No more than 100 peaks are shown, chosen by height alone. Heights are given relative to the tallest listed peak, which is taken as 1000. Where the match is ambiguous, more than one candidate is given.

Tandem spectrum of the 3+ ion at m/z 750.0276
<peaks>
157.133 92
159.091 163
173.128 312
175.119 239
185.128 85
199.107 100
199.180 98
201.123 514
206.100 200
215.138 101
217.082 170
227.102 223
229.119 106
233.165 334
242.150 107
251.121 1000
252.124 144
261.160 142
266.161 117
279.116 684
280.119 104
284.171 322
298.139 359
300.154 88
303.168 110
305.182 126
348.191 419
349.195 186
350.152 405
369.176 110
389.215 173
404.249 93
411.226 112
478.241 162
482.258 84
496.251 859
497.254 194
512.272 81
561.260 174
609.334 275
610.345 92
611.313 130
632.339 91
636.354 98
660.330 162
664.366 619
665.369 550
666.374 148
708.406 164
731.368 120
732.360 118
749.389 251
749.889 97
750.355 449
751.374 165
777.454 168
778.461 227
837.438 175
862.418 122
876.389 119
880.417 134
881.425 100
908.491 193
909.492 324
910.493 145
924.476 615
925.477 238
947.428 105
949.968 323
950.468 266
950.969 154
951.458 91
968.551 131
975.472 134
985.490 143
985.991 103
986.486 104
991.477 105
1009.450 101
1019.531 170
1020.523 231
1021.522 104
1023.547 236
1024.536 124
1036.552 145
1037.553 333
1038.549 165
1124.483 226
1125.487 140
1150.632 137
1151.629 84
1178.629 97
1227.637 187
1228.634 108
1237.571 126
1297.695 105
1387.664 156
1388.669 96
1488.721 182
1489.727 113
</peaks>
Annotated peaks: [(284.171, "y(2) +HK"), (496.251, "y(4) +PD"), (609.334, "y(5) +L"), (708.406, "y(6) +V"), (837.438, "y(7) +E"), (924.476, "y(8) +S"), (1023.547, "y(9) +V"), (512.272, "y(9)²⁺"), (1227.637, "y(11) +GF"), (1387.664, "y(12) +C[+57.0215]"), (1488.721, "y(13) +T"), (949.968, "y(17)²⁺"), (985.490, "y(18)²⁺ +A"), (279.116, "b(2) +MF"), (350.152, "b(3) +A"), (266.161, "y(2)-H2O"), (478.241, "y(4)-H2O"), (251.121, "a(2)"), (298.139, "int(APE)"), (369.176, "int(APEA)"), (411.226, "int(PEAL)"), (252.124, "a(2) isotope"), (280.119, "b(2) isotope"), (497.254, "y(4) isotope"), (925.477, "y(8) isotope"), (950.468, "y(17)²⁺ isotope"), (950.969, "y(17)²⁺ 2nd isotope"), (985.991, "y(18)²⁺ isotope"), (986.486, "y(18)²⁺ 2nd isotope"), (1228.634, "y(11) isotope"), (1388.669, "y(12) isotope"), (1489.727, "y(13) isotope")]
Call: MFAPEALTC[+57.0215]GFVSEVLPDHK
How sure: 99%
Formula: C101H154N24O30S2
Theoretical neutral mass: 2247.0704 Da
Error: -4.2 ppm
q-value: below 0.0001
Order not fixed by the main ion series: M1-F2, P4-L7, G10-F11, P17-D18, H19-K20
Probable co-eluting peptide: AINEALNGLLIDEEDYQGLR/3 at m/z 749.38, with y(1) 175.119, b(2) 185.128, y(6) 751.374, y(7) 880.417, y(8) 1009.450, y(9) 1124.483, y(10) 1237.571

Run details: The sample originates from Nasonia vitripennis. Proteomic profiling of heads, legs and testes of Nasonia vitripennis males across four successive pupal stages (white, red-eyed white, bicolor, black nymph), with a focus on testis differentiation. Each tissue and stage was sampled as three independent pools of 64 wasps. Enzyme: trypsin. Spectra from Q Exactive HF.